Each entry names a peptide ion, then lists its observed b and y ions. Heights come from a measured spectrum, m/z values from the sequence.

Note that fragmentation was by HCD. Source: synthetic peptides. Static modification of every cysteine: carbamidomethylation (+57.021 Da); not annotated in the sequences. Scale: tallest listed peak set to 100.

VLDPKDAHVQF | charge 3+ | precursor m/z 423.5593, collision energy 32
166.086 81 <y1>;
213.160 56 <b2>;
294.145 20 <y2>;
328.187 49 <b3>;
393.213 6 <y3>;
422.719 6 <y7++>;
425.239 5 <b4>;
438.732 12 <b8++>;
471.246 100 <y8++>;
530.272 11 <y4>;
552.296 6 <b10++>;
585.301 4 <y10++>;
601.309 6 <y5>;
716.336 27 <y6>;
739.398 3 <b7>;
844.431 29 <y7>;
876.457 12 <b8>;
941.484 14 <y8>

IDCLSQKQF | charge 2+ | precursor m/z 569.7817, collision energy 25
166.086 72 <y1>;
229.118 71 <b2>;
294.145 21 <y2>;
389.149 87 <b3>;
422.240 28 <y3>;
423.213 14 <b7++>;
455.726 44 <y7++>;
487.242 60 <b8++>;
502.233 20 <b4>;
550.298 19 <y4>;
637.330 100 <y5>;
717.324 18 <b6>;
750.414 47 <y6>;
845.419 36 <b7>;
910.445 64 <y7>;
973.477 49 <b8>;
1025.472 72 <y8>

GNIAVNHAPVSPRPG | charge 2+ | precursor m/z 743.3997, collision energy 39
172.072 47 <b2>;
173.092 14 <y2>;
285.156 57 <b3>;
356.193 25 <b4>;
426.246 16 <y4>;
455.261 4 <b5>;
513.278 11 <y5>;
569.304 3 <b6>;
601.325 3 <y12++>;
612.346 4 <y6>;
706.363 5 <b7>;
709.399 100 <y7>;
777.400 4 <b8>;
780.436 49 <y8>;
917.495 32 <y9>;
1031.538 40 <y10>;
1130.607 16 <y11>;
1201.644 11 <y12>

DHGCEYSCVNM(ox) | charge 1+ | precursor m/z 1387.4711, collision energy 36
166.053 2 <y1>;
253.093 66 <b2>;
280.096 19 <y2>;
310.115 31 <b3>;
379.165 4 <y3>;
470.145 49 <b4>;
539.195 9 <y4>;
599.188 100 <b5>;
626.227 4 <y5>;
762.251 88 <b6>;
789.291 3 <y6>;
849.283 42 <b7>;
1009.314 36 <b8>;
1108.382 35 <b9>;
1222.425 18 <b10>

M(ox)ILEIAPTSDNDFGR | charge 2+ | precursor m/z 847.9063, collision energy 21
232.140 1 <y2>;
261.127 14 <b2>;
374.211 22 <b3>;
379.209 3 <y3>;
503.253 33 <b4>;
608.279 2 <y5>;
616.337 33 <b5>;
687.375 48 <b6>;
717.847 5 <y13++>;
723.306 2 <y6>;
810.338 3 <y7>;
911.385 2 <y8>;
1008.438 100 <y9>;
1079.475 59 <y10>;
1192.559 23 <y11>;
1316.604 1 <b12>;
1321.602 19 <y12>;
1434.686 12 <y13>

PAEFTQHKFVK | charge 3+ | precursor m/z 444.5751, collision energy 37
147.113 100 <y1>;
169.097 87 <b2>;
246.181 43 <y2>;
298.140 64 <b3>;
329.705 7 <y5++>;
393.250 50 <y3>;
393.735 2 <y6++>;
444.259 13 <y7++>;
445.208 19 <b4>;
470.238 6 <b8++>;
517.793 12 <y8++>;
521.345 39 <y4>;
543.772 4 <b9++>;
546.256 4 <b5>;
582.314 4 <y9++>;
617.833 5 <y10++>;
658.404 38 <y5>;
674.314 3 <b6>;
786.462 8 <y6>;
811.373 3 <b7>;
887.510 19 <y7>;
939.468 1 <b8>;
1034.578 10 <y8>

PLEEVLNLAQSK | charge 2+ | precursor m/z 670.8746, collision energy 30
147.113 5 <y1>;
211.144 59 <b2>;
234.145 22 <y2>;
340.187 36 <b3>;
362.203 16 <y3>;
433.241 29 <y4>;
469.229 41 <b4>;
546.325 17 <y5>;
568.298 25 <b5>;
622.348 1 <y11++>;
660.367 42 <y6>;
681.382 10 <b6>;
773.452 70 <y7>;
795.425 9 <b7>;
872.520 38 <y8>;
908.509 8 <b8>;
979.546 4 <b9>;
1001.563 46 <y9>;
1130.605 100 <y10>;
1243.689 28 <y11>

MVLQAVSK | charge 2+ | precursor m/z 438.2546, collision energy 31
147.113 8 <y1>;
231.116 34 <b2>;
234.145 25 <y2>;
323.200 2 <y6++>;
333.213 17 <y3>;
344.200 2 <b3>;
404.250 34 <y4>;
532.309 23 <y5>;
543.296 2 <b5>;
645.393 100 <y6>;
744.461 28 <y7>

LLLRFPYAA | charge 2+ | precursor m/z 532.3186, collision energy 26
161.092 46 <y2>;
227.175 33 <b2>;
322.218 6 <b5++>;
324.155 1 <y3>;
340.259 2 <b3>;
370.745 26 <b6++>;
421.208 9 <y4>;
452.276 15 <b7++>;
475.777 2 <y8++>;
487.795 28 <b8++>;
496.361 11 <b4>;
568.277 6 <y5>;
643.429 29 <b5>;
724.378 15 <y6>;
740.482 2 <b6>;
837.462 100 <y7>;
903.545 93 <b7>;
950.546 16 <y8>;
974.582 21 <b8>

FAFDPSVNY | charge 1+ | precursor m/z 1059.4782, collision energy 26
219.113 7 <b2>;
296.124 4 <y2>;
366.181 2 <b3>;
395.193 3 <y3>;
481.208 18 <b4>;
482.225 2 <y4>;
578.261 6 <b5>;
579.277 100 <y5>;
665.293 11 <b6>;
694.304 14 <y6>;
764.361 51 <b7>;
841.373 5 <y7>;
878.404 17 <b8>

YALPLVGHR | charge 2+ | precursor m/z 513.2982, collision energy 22
175.119 2 <y1>;
235.108 49 <b2>;
339.706 55 <y6++>;
348.192 25 <b3>;
369.199 9 <y3>;
396.248 42 <y7++>;
431.767 4 <y8++>;
445.245 1 <b4>;
468.268 6 <y4>;
558.329 2 <b5>;
581.352 4 <y5>;
657.397 4 <b6>;
678.405 100 <y6>;
791.489 9 <y7>;
862.526 2 <y8>

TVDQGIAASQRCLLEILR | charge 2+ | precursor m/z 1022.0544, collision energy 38
175.119 52 <y1>;
201.123 14 <b2>;
288.203 10 <y2>;
316.150 7 <b3>;
401.287 21 <y3>;
444.209 2 <b4>;
501.230 12 <b5>;
530.330 7 <y4>;
643.414 5 <y5>;
715.401 2 <y12++>;
756.498 2 <y6>;
800.454 9 <y14++>;
864.483 100 <y15++>;
916.528 10 <y7>;
921.996 5 <y16++>;
1127.580 3 <b11>

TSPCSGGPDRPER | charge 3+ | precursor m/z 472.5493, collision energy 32
175.119 7 <y1>;
189.087 13 <b2>;
279.161 6 <y4++>;
401.214 6 <y3>;
413.712 2 <y7++>;
442.223 7 <y8++>;
485.739 42 <y9++>;
556.743 1 <b11++>;
565.754 57 <y10++>;
614.280 100 <y11++>;
657.796 4 <y12++>